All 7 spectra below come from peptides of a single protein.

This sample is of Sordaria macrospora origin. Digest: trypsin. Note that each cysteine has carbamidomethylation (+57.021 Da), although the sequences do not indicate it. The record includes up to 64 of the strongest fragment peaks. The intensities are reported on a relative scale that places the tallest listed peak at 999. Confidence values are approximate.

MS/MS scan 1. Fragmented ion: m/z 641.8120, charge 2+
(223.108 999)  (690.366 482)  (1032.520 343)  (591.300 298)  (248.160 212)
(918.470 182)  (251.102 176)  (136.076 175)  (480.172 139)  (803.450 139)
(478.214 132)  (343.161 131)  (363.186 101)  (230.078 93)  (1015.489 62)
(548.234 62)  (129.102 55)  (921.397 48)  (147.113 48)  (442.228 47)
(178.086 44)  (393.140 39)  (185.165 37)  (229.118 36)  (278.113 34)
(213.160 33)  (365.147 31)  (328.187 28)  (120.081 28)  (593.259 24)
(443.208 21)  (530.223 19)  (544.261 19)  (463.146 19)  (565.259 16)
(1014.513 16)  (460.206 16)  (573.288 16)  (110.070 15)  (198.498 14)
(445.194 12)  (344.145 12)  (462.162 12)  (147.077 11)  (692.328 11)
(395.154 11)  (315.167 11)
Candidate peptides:
  SYNDIVLDDTK [firm, 99%]
Assignments: 147.113 [y1], 248.160 [y2], 363.186 [y3], 478.214 [y4], 591.300 [y5], 690.366 [y6], 803.450 [y7], 918.470 [y8], 1032.520 [y9], 251.102 [b2], 365.147 [b3], 480.172 [b4], 593.259 [b5], 692.328 [b6], 129.102 [y1-H2O], 460.206 [y4-H2O], 573.288 [y5-H2O], 1014.513 [y9-H2O], 1015.489 [y9-NH3], 462.162 [b4-H2O], 463.146 [b4-NH3], 223.108 [a2], 565.259 [a5], 185.165 [internal-IV-CO], 213.160 [internal-IV], 229.118 [internal-DI], 230.078 [internal-ND], 278.113 [internal-YN], 328.187 [internal-DIV], 343.161 [internal-NDI], 344.145 [internal-LDD], 393.140 [internal-YND], 442.228 [internal-NDIV], 445.194 [internal-LDDT], 136.076 [imm Y]

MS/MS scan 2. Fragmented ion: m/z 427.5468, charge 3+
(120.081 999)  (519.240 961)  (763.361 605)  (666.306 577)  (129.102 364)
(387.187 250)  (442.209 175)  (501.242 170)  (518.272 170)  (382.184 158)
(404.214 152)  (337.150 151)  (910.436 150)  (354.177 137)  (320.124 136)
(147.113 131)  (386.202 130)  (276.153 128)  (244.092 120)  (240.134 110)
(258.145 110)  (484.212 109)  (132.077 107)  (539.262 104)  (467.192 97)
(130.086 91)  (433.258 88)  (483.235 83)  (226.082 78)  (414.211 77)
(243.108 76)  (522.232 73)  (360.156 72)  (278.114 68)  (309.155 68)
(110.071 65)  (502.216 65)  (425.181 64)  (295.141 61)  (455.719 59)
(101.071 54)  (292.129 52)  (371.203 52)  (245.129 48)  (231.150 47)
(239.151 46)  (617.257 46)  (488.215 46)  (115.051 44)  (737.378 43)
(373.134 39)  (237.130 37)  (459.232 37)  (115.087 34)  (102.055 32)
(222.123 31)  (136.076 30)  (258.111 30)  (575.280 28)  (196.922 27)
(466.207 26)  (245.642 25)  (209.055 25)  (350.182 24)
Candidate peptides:
  NQKFPFDQEK [firm, 99%]
Assignments: 147.113 [y1], 276.153 [y2], 404.214 [y3], 519.240 [y4], 666.306 [y5], 763.361 [y6], 382.184 [y6^2], 910.436 [y7], 455.719 [y7^2], 243.108 [b2], 371.203 [b3], 518.272 [b4], 129.102 [y1-H2O], 130.086 [y1-NH3], 258.145 [y2-H2O], 386.202 [y3-H2O], 387.187 [y3-NH3], 502.216 [y4-NH3], 575.280 [y9-NH3^2], 226.082 [b2-NH3], 354.177 [b3-NH3], 501.242 [b4-NH3], 244.092 [internal-DQ], 245.129 [internal-FP], 360.156 [internal-PFD], 373.134 [internal-DQE], 488.215 [internal-PFDQ], 617.257 [internal-PFDQE], 101.071 [imm Q], 102.055 [imm E], 120.081 [imm F]

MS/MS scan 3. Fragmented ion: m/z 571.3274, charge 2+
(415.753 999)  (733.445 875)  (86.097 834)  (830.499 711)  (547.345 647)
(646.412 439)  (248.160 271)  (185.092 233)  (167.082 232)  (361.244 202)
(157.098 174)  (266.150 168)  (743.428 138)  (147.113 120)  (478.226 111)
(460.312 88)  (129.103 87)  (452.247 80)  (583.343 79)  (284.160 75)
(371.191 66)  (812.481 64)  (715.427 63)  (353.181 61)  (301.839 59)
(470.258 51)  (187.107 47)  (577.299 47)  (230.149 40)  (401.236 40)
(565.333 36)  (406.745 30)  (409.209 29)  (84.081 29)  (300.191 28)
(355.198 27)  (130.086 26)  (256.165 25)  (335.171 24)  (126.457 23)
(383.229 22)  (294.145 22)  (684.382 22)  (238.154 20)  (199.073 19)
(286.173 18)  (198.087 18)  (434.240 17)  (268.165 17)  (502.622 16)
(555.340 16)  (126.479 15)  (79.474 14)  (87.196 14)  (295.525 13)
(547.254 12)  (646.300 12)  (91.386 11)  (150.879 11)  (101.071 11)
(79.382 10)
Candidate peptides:
  [Gln->pyro-Glu]-QSLPSVSVLTK [firm, 99%]
Assignments: 147.113 [y1], 248.160 [y2], 361.244 [y3], 460.312 [y4], 547.345 [y5], 646.412 [y6], 733.445 [y7], 830.499 [y8], 415.753 [y8^2], 199.073 [b2], 409.209 [b4], 129.103 [y1-H2O], 130.086 [y1-NH3], 230.149 [y2-H2O], 715.427 [y7-H2O], 812.481 [y8-H2O], 406.745 [y8-H2O^2], 294.145 [b3-H2O], 478.226 [b5-H2O], 577.299 [b6-H2O], 284.160 [a3], 157.098 [internal-PS-CO], 167.082 [internal-PS-H2O], 185.092 [internal-PS], 187.107 [internal-SV], 300.191 [internal-SVL], 371.191 [internal-PSVS], 401.236 [internal-SVLT], 470.258 [internal-PSVSV], 583.343 [internal-PSVSVL], 84.081 [imm K-NH3], 86.097 [imm L/I], 101.071 [imm Q]

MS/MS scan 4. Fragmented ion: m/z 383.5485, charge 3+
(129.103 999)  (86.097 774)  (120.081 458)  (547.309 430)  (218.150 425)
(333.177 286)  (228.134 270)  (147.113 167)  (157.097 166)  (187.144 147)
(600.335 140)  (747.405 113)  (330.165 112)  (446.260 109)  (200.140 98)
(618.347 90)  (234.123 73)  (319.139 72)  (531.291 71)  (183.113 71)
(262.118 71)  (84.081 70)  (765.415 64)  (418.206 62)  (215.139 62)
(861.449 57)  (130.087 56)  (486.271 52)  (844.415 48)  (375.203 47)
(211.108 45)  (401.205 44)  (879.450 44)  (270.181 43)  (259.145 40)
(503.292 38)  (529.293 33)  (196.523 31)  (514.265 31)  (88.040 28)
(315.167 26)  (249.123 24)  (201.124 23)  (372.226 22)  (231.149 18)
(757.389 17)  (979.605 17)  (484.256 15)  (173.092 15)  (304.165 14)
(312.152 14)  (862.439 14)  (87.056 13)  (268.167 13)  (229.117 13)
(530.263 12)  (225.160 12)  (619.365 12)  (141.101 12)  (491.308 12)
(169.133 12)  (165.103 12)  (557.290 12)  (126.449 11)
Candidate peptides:
  GVINFATIDAK [firm, 99%]
Assignments: 147.113 [y1], 218.150 [y2], 333.177 [y3], 446.260 [y4], 547.309 [y5], 618.347 [y6], 765.415 [y7], 879.450 [y8], 157.097 [b2], 270.181 [b3], 531.291 [b5], 130.087 [y1-NH3], 200.140 [y2-H2O], 201.124 [y2-NH3], 315.167 [y3-H2O], 529.293 [y5-H2O], 600.335 [y6-H2O], 747.405 [y7-H2O], 861.449 [y8-H2O], 862.439 [y8-NH3], 514.265 [b5-NH3], 129.103 [a2], 173.092 [internal-AT], 187.144 [internal-TI-CO], 215.139 [internal-TI], 228.134 [internal-IN], 229.117 [internal-ID], 234.123 [internal-NF-CO], 262.118 [internal-NF], 330.165 [internal-TID], 375.203 [internal-INF], 401.205 [internal-ATID], 84.081 [imm K-NH3], 86.097 [imm L/I], 87.056 [imm N], 88.040 [imm D], 120.081 [imm F]

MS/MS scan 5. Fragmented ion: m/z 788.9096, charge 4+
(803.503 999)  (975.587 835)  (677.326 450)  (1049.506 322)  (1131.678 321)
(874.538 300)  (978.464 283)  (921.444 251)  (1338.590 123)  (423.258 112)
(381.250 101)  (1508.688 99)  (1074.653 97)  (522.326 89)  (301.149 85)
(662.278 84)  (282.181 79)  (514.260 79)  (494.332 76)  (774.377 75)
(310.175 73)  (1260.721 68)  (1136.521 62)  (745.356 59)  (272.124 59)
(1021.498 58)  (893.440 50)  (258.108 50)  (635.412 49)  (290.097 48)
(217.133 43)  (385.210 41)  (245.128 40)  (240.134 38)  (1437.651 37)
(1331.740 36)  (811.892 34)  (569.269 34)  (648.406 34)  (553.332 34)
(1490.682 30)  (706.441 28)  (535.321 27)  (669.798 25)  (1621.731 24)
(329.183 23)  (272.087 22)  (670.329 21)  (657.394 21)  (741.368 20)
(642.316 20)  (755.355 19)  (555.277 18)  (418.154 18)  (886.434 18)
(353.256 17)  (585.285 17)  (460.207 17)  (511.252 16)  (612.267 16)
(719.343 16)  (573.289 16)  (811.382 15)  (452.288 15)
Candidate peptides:
  LRDEYPFGASSDVALAEAEGVTAPAIVLYK [firm, 99%]
Assignments: 310.175 [y2], 423.258 [y3], 522.326 [y4], 635.412 [y5], 706.441 [y6], 803.503 [y7], 874.538 [y8], 975.587 [y9], 1074.653 [y10], 1131.678 [y11], 1260.721 [y12], 1331.740 [y13], 514.260 [b4], 677.326 [b5], 774.377 [b6], 921.444 [b7], 978.464 [b8], 1049.506 [b9], 1136.521 [b10], 1338.590 [b12], 669.798 [b12^2], 1437.651 [b13], 719.343 [b13^2], 1508.688 [b14], 811.382 [b15^2], 1490.682 [b14-H2O], 217.133 [internal-PF-CO], 240.134 [internal-APA], 245.128 [internal-PF], 258.108 [internal-AEG], 272.087 [internal-SSD-H2O], 272.124 [internal-AEA], 282.181 [internal-PAI], 290.097 [internal-SSD], 329.183 [internal-GVTA], 381.250 [internal-PAIV], 385.210 [internal-ALAE], 494.332 [internal-PAIVL], 657.394 [internal-PAIVLY]

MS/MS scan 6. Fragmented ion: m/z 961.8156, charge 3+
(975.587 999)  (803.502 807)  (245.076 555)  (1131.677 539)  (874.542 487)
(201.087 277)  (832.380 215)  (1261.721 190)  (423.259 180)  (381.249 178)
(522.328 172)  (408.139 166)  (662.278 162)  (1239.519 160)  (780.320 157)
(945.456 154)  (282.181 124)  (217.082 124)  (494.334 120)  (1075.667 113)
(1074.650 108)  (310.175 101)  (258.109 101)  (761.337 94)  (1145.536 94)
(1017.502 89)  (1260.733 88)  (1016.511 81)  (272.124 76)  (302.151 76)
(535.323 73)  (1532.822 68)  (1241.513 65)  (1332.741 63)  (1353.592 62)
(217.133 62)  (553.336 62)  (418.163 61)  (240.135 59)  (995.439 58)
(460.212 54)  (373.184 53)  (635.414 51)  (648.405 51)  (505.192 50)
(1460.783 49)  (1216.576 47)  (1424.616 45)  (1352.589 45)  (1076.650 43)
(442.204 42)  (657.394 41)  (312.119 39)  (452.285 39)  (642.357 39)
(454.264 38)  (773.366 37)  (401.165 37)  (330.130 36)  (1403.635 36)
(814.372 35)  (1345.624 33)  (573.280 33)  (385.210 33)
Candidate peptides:
  DEYPFGASSDVALAEAEGVTAPAIVLYK [firm, 99%]
Assignments: 310.175 [y2], 423.259 [y3], 522.328 [y4], 635.414 [y5], 803.502 [y7], 874.542 [y8], 975.587 [y9], 1074.650 [y10], 1131.677 [y11], 1260.733 [y12], 1460.783 [y14], 245.076 [b2], 408.139 [b3], 505.192 [b4], 780.320 [b7], 1239.519 [b12], 1352.589 [b13], 217.082 [a2], 201.087 [internal-AE], 240.135 [internal-APA], 258.109 [internal-AEG], 272.124 [internal-AEA], 282.181 [internal-PAI], 302.151 [internal-PFG], 312.119 [internal-EAE-H2O], 330.130 [internal-EAE], 373.184 [internal-PFGA], 381.249 [internal-PAIV], 385.210 [internal-ALAE], 401.165 [internal-AEAE], 494.334 [internal-PAIVL], 657.394 [internal-PAIVLY], 1353.592 [b13 iso1]

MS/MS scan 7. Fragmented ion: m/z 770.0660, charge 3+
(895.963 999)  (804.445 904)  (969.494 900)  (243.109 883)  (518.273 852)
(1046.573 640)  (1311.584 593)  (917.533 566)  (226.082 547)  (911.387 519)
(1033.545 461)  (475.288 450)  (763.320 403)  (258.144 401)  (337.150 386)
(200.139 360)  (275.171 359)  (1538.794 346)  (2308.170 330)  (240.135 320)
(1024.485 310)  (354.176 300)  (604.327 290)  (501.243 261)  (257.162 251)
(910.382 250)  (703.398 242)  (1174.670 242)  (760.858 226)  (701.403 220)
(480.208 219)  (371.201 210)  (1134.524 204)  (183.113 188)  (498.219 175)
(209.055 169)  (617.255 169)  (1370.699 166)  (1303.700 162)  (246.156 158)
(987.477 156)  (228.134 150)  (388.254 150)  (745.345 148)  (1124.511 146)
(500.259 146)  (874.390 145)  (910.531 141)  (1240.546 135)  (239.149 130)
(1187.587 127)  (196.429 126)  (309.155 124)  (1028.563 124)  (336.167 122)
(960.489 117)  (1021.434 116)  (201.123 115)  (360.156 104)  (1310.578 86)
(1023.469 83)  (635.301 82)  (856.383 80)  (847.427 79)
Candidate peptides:
  NQKFPFDQEKEITVESIQK [firm, 99%]
Assignments: 275.171 [y2], 388.254 [y3], 475.288 [y4], 604.327 [y5], 703.398 [y6], 804.445 [y7], 917.533 [y8], 1046.573 [y9], 1174.670 [y10], 1303.700 [y11], 847.427 [y14^2], 895.963 [y15^2], 969.494 [y16^2], 1033.545 [y17^2], 243.109 [b2], 371.201 [b3], 518.273 [b4], 1134.524 [b9], 257.162 [y2-H2O], 258.144 [y2-NH3], 1028.563 [y9-H2O], 960.489 [y16-H2O^2], 226.082 [b2-NH3], 354.176 [b3-NH3], 500.259 [b4-H2O], 501.243 [b4-NH3], 987.477 [b8-H2O], 2308.170 [precursor], 183.113 [internal-TV-H2O], 201.123 [internal-TV], 360.156 [internal-PFD], 617.255 [internal-PFDQE]

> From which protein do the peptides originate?
Protein disulfide-isomerase (SMACR_00384, A0A8S8ZR77).

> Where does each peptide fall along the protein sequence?
QSLPSVSVLTK (125-135), LRDEYPFGASSDVALAEAEGVTAPAIVLYK (171-200), DEYPFGASSDVALAEAEGVTAPAIVLYK (173-200), GVINFATIDAK (275-285), NQKFPFDQEK (312-321), NQKFPFDQEKEITVESIQK (312-330), SYNDIVLDDTK (364-374).

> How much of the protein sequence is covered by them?
82 out of 505 residues (16%).